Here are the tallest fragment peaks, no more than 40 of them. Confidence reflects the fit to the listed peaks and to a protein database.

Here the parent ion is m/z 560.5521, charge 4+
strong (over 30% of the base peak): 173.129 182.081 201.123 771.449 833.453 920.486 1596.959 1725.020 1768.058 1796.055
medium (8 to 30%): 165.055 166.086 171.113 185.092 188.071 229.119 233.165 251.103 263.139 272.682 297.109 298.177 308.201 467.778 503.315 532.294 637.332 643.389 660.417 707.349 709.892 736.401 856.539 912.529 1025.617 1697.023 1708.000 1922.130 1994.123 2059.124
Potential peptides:
1. KRSTVAQIVKRLTDAGAM[Oxidation]DY (fairly high)
Modifications: oxidation on M18 | Elemental formula: C95H163N29O31S | Monoisotopic mass: 2238.1791 Da | Precursor error: +0.1 ppm | Cleavages seen: 7 of 19 | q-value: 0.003 | Protein's organism: Caenorhabditis elegans | Order taken from the database: K1-A6, I8-D14, A15-G16
Labelled peaks:
182.081: y1
297.109: y2
643.389: b6
771.449: b7
1596.959: b14
1725.020: b16
1796.055: b17
1708.000: b16-NH3
1994.123: b19-CH4SO
1697.023: a16
1768.058: a17

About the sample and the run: Organism of origin: Caenorhabditis elegans. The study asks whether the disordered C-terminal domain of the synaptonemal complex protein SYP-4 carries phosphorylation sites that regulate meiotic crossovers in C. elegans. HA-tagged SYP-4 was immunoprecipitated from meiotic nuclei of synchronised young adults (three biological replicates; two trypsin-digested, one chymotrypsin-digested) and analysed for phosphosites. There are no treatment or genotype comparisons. The digesting enzyme was chymotrypsin.